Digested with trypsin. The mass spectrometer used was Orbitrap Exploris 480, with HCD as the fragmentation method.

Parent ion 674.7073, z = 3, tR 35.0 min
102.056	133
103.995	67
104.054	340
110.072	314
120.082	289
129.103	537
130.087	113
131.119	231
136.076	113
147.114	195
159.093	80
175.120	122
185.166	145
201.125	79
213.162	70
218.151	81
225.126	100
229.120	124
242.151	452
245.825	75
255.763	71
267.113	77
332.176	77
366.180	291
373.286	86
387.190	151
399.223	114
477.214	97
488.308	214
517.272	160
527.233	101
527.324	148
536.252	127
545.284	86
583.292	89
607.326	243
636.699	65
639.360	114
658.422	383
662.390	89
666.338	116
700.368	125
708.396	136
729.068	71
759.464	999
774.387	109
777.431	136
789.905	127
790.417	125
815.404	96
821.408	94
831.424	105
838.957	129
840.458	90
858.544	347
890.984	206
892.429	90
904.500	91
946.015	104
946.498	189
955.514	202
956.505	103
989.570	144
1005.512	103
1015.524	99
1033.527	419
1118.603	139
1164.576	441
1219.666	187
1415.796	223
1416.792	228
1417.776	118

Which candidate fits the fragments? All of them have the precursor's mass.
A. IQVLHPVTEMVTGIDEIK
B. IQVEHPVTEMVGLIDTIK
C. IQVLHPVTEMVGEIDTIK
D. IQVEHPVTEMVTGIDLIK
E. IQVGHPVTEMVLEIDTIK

Choose D, IQVEHPVTEMVTGIDLIK. Matches (b and y ions) = 4 for A, 16 for B, 5 for C, 18 for D and 4 for E.

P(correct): 99%
Marked peaks: y1 at 147.114; y3 at 373.286; y4 at 488.308; y6 at 658.422; y7 at 759.464; y8 at 858.544; y9 at 989.570; y10 at 1118.603; y11 at 1219.666; y13 at 1415.796; y13++ at 708.396; y16++ at 890.984; b2 at 242.151; b5 at 607.326; b8 at 904.500; b9 at 1033.527; b9++ at 517.272; b10 at 1164.576; y1-H2O at 129.103; y1-NH3 at 130.087; y17-H2O++ at 946.015; y17-NH3++ at 946.498; b2-NH3 at 225.126; b9-H2O at 1015.524; internal VT at 201.125; internal VE at 229.120; internal VEH at 366.180; internal TGID at 387.190; internal GIDL at 399.223; immonium E at 102.056; immonium M at 104.054; immonium H at 110.072; y13 iso1 at 1416.792